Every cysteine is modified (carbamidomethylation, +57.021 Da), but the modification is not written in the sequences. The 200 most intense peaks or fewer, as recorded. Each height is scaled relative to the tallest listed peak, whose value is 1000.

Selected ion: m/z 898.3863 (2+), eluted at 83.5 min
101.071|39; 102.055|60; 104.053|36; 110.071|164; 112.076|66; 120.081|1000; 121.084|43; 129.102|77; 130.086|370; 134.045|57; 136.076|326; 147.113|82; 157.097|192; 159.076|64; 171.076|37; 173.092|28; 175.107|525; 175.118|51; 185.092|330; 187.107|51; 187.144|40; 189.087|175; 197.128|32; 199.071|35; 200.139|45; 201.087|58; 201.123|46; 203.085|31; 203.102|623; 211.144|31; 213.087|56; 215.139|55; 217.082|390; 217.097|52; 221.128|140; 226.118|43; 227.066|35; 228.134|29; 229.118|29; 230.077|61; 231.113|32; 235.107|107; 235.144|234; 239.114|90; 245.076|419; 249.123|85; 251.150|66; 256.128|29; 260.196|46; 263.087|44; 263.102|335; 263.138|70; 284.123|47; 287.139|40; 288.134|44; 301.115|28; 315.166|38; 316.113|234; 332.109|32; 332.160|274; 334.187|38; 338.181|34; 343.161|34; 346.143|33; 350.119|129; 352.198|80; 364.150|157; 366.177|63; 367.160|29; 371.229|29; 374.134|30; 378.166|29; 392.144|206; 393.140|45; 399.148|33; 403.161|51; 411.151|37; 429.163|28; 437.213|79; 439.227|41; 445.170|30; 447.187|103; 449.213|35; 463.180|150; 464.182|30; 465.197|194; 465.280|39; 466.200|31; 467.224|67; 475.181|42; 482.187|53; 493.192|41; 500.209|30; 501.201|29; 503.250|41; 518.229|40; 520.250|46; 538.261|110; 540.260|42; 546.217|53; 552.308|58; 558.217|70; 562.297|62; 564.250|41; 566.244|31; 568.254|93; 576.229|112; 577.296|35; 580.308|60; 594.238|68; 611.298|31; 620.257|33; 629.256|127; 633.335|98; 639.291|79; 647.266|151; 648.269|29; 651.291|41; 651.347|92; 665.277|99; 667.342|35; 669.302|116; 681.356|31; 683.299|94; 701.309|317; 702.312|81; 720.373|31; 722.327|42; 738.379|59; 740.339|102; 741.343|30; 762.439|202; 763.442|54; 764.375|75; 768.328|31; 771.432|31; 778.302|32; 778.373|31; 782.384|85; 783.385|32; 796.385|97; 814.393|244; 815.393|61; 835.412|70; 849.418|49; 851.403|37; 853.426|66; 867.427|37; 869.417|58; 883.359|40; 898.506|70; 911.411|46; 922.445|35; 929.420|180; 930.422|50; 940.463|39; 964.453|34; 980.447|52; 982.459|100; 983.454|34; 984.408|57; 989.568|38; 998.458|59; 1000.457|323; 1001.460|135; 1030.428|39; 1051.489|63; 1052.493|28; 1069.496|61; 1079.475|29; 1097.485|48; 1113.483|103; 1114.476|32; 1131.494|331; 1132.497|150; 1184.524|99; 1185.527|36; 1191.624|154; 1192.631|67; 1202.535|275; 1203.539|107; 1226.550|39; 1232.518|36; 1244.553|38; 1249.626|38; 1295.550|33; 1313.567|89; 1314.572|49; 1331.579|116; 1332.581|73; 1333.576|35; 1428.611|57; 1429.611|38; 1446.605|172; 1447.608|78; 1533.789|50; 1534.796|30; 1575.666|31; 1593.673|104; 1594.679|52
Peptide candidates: {"TTFDEAMADLHTLSED": 0.99}
Modifications: none
Calculated monoisotopic mass: 1794.7618 Da
Error: -2.1 ppm
Organism: Homo sapiens
What each peak is:
- y1, 134.045
- y2, 263.087
- y3, 350.119
- y5, 564.250
- y6, 701.309
- y7, 814.393
- y8, 929.420
- y9, 1000.457
- y10, 1131.494
- y11, 1202.535
- y12, 1331.579
- y13, 1446.605
- y14, 1593.673
- b2, 203.102
- b4, 465.197
- b5, 594.238
- b6, 665.277
- b11, 1232.518
- y2-18, 245.076
- y3-18, 332.109
- y6-18, 683.299
- y7-18, 796.385
- y8-18, 911.411
- y10-18, 1113.483
- y11-18, 1184.524
- y12-18, 1313.567
- y14-18, 1575.666
- b2-18, 185.092
- b3-18, 332.160
- b4-18, 447.187
- b5-18, 576.229
- b6-18, 647.266
- b7-18, 778.302
- a2, 175.107
- a5, 566.244
- internal-EA-28, 173.092
- internal-TL-28, 187.144
- internal-SE-28, 189.087
- internal-TL-18, 197.128
- internal-SE-18, 199.071
- internal-EA, 201.087
- internal-LS, 201.123
- internal-AM, 203.085
- internal-TL, 215.139
- internal-SE, 217.082
- internal-TF-28, 221.128
- internal-DL, 229.118
- internal-TF-18, 231.113
- internal-FD-28, 235.107
- internal-HT, 239.114
- internal-TF, 249.123
- internal-LH, 251.150
- internal-FD, 263.102
- internal-DEA, 316.113
- internal-LHT-18, 334.187
- internal-LHT, 352.198
- internal-TFD, 364.150
- internal-DLH, 366.177
- internal-FDE-18, 374.134
- internal-FDE, 392.144
- internal-EAMA, 403.161
- internal-ADLH, 437.213
- internal-HTLS, 439.227
- internal-FDEA, 463.180
- internal-LHTL, 465.280
- internal-DLHT, 467.224
- internal-TFDE, 493.192
- imm(E), 102.055
- imm(M), 104.053
- imm(H), 110.071
- imm(F), 120.081
- imm(F) M+1, 121.084
- internal-FDEA M+1, 464.182
- b4 M+1, 466.200
- b6-18 M+1, 648.269
- y6 M+1, 702.312
- y7 M+1, 815.393
- y8 M+1, 930.422
- y9 M+1, 1001.460
- y10 M+1, 1132.497
- y11-18 M+1, 1185.527
- y11 M+1, 1203.539
- y12-18 M+1, 1314.572
- y12 M+1, 1332.581
- y12 M+2, 1333.576
- y13 M+1, 1447.608
- y14 M+1, 1594.679

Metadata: Sample source (organism): Homo sapiens. Recorded for this sample: material: saliva; clinical group: healthy; fraction: 6. The spectra were recorded with HCD fragmentation.